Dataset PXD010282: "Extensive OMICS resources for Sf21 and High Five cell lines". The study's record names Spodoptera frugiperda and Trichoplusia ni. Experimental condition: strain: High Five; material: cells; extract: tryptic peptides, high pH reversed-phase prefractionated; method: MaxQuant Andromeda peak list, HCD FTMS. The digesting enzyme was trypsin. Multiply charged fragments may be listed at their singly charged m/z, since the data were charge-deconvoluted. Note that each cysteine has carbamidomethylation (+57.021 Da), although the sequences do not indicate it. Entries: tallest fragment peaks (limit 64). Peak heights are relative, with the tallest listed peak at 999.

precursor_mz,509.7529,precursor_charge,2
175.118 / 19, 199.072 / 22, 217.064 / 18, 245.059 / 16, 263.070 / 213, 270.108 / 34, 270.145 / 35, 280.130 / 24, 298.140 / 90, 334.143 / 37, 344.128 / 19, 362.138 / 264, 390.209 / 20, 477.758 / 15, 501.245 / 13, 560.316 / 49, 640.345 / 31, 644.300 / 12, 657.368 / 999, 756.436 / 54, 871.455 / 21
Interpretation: M(ox)DVPGLSQR
Confidence: near certain, 99%
Mods: oxidation on M1 | Chemical formula: C41H71N13O15S | Mass error: -0.1 ppm | Matched intensity: 93% | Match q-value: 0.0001 | Species: Trichoplusia ni | Observed mass: 1017.491 Da | Residues whose order the peaks leave open: G5-L6, S7-Q8
Peak annotations: 175.12 -> y(1)+, 390.21 -> y(3)+, 560.32 -> y(5)+, 657.37 -> y(6)+, 756.44 -> y(7)+, 871.46 -> y(8)+, 263.07 -> b(2)+, 362.14 -> b(3)+, 640.35 -> y(6)-NH3+, 199.07 -> b(2)-CH4SO+, 245.06 -> b(2)-H2O+, 298.14 -> b(3)-CH4SO+, 344.13 -> b(3)-H2O+, 334.14 -> a(3)+, 501.25 -> p-NH3++